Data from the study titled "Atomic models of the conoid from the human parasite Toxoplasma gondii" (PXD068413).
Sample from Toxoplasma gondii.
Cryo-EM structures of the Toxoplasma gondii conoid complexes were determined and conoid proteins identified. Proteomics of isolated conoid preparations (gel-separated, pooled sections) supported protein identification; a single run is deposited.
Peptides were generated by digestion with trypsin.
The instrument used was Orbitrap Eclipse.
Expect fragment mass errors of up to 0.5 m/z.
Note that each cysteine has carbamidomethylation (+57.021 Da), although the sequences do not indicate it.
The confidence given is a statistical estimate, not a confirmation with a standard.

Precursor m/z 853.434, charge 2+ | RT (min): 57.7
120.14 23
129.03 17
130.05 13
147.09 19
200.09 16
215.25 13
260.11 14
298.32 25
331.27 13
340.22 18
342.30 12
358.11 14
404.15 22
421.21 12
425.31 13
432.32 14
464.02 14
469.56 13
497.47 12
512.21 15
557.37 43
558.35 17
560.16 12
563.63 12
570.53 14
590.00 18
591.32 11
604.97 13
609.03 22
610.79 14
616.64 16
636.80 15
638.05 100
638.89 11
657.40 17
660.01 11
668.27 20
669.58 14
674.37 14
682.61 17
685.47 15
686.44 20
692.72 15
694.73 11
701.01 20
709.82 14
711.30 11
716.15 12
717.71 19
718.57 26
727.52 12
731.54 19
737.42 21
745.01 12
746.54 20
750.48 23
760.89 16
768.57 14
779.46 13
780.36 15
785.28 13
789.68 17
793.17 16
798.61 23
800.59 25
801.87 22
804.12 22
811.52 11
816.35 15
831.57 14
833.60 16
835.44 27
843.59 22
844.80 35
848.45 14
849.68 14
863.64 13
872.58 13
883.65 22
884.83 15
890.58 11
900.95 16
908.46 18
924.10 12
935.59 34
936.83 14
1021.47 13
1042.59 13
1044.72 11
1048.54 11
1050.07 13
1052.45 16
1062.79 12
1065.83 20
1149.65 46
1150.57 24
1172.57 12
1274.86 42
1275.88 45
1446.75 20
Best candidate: VN[+0.9840]GCPLEHLQPEALK
Certainty: high
Modified residues: deamidation on N2; Intensity explained: 31%; Cleavages seen: 10 of 14; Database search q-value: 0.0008; Protein: Ribosomal protein RPS16 (RPS16, A0A125YT03); Location: 99-113; Precursor neutral mass: 1704.853 Da; Residues the ladder does not order: G3-C4, P5-E7, P11-E12
What each peak is:
147.09 y1
331.27 y3
557.37 y5
685.47 y6
798.61 y7
935.59 y8
1274.86 y11
638.05 y11^2
746.54 y13^2
804.12 y14^2
215.25 b2
432.32 b4
908.46 b8
1021.47 b9
1149.65 b10
1446.75 b13
512.21 b5-NH3
404.15 a4
844.80 precursor-H2O^2
558.35 y5 iso1
1150.57 b10 iso1